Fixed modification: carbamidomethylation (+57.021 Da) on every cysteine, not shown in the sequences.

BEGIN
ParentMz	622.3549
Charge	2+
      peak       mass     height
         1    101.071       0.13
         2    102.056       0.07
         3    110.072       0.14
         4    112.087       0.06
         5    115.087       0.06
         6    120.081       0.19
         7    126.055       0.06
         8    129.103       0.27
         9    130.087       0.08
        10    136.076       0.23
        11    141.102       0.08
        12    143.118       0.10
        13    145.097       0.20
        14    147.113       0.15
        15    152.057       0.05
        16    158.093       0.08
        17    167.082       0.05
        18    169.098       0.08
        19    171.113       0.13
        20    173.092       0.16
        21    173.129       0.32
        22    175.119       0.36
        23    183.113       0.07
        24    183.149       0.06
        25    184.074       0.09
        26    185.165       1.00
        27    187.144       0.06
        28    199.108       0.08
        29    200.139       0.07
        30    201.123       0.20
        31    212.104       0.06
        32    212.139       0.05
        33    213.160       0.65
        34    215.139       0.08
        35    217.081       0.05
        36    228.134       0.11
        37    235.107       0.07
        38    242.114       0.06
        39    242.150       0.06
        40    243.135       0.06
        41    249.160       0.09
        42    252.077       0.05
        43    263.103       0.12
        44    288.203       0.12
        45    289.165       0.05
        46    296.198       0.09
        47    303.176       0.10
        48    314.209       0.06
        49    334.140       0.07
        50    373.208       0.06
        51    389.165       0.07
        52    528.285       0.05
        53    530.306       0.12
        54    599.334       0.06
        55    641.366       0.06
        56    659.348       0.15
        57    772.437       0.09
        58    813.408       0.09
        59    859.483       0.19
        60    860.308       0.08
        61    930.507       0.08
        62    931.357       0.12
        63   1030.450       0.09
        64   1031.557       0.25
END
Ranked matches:
- LVTASLEQLNR (very high)
PTMs: none | Chemical formula: C53H94N16O18 | Precursor mass error: +1.6 ppm | Matched intensity: 42% | Backbone bonds with an ion: 8 of 10 | Organism: Neurospora crassa | Observed mass: 1242.695 Da | Residues whose order the peaks leave open: L1-V2, Q8-L9
Fragment ions: 101.07 [imm(Q)], 102.06 [imm(E)], 112.09 [imm(R-NH3)], 158.09 [y1-NH3+], 175.12 [y1+], 185.17 [a2+], 213.16 [b2+], 289.17 [y2+], 296.20 [b3-H2O+], 314.21 [b3+], 373.21 [TASL internal], 530.31 [y4+], 659.35 [y5+], 772.44 [y6+], 859.48 [y7+], 930.51 [y8+], 1031.56 [y9+]

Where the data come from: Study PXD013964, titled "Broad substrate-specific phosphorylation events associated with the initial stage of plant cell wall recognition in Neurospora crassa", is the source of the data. Taxonomy: Neurospora crassa. Digestion enzyme: trypsin. Spectra from Q Exactive.